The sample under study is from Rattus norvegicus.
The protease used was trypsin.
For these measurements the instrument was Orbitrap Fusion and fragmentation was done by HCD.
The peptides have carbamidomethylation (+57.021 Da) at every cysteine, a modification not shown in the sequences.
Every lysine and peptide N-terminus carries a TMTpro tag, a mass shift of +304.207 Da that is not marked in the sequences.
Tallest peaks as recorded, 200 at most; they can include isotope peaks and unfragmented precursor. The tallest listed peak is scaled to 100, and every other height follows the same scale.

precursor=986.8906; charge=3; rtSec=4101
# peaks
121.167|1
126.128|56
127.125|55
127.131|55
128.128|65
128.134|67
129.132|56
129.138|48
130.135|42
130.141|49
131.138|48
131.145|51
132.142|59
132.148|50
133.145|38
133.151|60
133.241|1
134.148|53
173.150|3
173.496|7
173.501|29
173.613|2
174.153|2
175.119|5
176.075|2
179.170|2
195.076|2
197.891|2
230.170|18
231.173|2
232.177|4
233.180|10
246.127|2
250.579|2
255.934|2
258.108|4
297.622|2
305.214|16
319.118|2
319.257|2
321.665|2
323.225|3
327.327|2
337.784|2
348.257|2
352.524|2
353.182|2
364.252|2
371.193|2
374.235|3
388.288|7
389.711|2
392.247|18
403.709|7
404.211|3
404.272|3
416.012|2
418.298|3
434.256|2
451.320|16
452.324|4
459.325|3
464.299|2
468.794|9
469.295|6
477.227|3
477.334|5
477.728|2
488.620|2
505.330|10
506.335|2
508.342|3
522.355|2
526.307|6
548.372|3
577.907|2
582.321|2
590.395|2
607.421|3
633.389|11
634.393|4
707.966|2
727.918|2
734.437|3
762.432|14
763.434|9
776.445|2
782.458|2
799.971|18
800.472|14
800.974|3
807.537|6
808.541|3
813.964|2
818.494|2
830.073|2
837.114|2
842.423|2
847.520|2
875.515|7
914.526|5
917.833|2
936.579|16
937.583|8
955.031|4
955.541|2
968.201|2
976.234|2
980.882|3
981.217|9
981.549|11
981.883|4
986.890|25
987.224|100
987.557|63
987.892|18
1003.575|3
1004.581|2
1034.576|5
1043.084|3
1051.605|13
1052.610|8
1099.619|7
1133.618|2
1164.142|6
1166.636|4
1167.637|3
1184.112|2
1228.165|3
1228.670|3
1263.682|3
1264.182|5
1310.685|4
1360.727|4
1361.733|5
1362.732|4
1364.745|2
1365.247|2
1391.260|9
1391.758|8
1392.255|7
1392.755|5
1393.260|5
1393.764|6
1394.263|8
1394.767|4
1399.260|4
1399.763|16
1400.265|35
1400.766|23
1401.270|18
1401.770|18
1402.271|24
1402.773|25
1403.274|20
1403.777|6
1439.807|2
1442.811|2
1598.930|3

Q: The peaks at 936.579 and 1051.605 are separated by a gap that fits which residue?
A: The gap amounts to 115.026; the matching residue is aspartate (D) at residue mass 115.027.

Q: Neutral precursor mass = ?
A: Take the m/z, subtract 1.00728, multiply what remains by 3, and you get 2957.650 Da.

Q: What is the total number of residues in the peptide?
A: The peptide has 17 residues.

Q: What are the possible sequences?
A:
* SIQEIQELDKDDESLRK: firm

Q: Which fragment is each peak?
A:
reporter ion 126.13
reporter ion 127.13
reporter ion 127.13
reporter ion 128.13
reporter ion 128.13
reporter ion 129.13
reporter ion 129.14
reporter ion 130.14
reporter ion 130.14
reporter ion 131.14
reporter ion 131.15
reporter ion 132.14
reporter ion 132.15
reporter ion 133.15
reporter ion 133.15
reporter ion 134.15
whole tag 305.21
internal IQE-H2O 353.18
a1 364.25
internal IQE 371.19
b1 392.25
y4++ 404.27
y1 451.32
y1 iso1 452.32
y5++ 468.79
y5++ iso1 469.30
a2 477.33
b2 505.33
b2 iso1 506.34
y6++ 526.31
y2-NH3 590.40
y2 607.42
b3 633.39
b3 iso1 634.39
a4 734.44
b4 762.43
b4 iso1 763.43
internal LDKD 776.45
y8++ 799.97
y8++ iso1 800.47
y8++ iso2 800.97
y4 807.54
y4 iso1 808.54
a5 847.52
b5 875.52
y5 936.58
y5 iso1 937.58
prec-H2O+++ 980.88
prec-NH3+++ 981.22
prec-NH3+++ iso1 981.55
prec-NH3+++ iso2 981.88
prec+++ 986.89
b6 1003.58
b6 iso1 1004.58
y6-NH3 1034.58
y6 1051.61
y6 iso1 1052.61
y7 1166.64
y7 iso1 1167.64
b9 1360.73
b9 iso1 1361.73
b9 iso2 1362.73
y8 1598.93

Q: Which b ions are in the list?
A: b1, b2, b3, b4, b5, b6 and b9.

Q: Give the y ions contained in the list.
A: y1, y2, y4, y5, y6, y7 and y8.

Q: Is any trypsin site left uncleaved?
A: missed=2; after K10 and R16.

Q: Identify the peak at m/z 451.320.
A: The ion y1 accounts for m/z 451.320: the last residue (K), charge 1+.